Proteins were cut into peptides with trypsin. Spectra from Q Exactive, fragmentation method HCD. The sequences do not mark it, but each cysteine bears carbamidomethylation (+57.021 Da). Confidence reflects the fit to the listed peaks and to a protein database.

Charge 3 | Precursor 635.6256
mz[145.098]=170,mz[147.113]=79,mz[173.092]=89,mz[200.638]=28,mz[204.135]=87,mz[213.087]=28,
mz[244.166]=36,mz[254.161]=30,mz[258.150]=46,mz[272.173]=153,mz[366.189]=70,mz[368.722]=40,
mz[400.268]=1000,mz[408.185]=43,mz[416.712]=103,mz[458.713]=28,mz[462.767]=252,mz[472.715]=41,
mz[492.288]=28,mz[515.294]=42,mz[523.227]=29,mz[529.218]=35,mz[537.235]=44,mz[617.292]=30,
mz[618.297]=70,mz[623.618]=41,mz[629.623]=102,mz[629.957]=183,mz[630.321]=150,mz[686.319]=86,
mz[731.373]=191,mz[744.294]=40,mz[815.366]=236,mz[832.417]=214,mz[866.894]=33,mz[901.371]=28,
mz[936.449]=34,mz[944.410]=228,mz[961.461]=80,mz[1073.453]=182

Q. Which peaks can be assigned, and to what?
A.
a2: 145.10
y1: 147.11
b2: 173.09
y3²⁺: 200.64
int DP: 213.09
int PR: 254.16
y4²⁺: 258.15
y6²⁺: 366.19
y3: 400.27
b7²⁺: 408.19
y7²⁺: 416.71
y4: 515.29
b9²⁺: 537.24
parent-H2O³⁺: 629.62
parent-H2O³⁺ 13C: 629.96
y5: 630.32
b6: 686.32
y6: 731.37
b13-H2O²⁺: 744.29
b7: 815.37
y7: 832.42
y14²⁺: 866.89
b8: 944.41
y8: 961.46
b9: 1073.45

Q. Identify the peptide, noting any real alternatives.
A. TAQRDNEEETTDDPRK, probability 0.99

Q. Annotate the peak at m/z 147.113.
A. m/z 147.113 is assigned as y1, that is, the last residue (K), charge 1+.

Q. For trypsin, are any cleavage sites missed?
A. Missed after R4 and R15; count 2.

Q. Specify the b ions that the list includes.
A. b2, b6, b7, b8 and b9.

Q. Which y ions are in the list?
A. y1, y3, y4, y5, y6, y7, y8 and y14.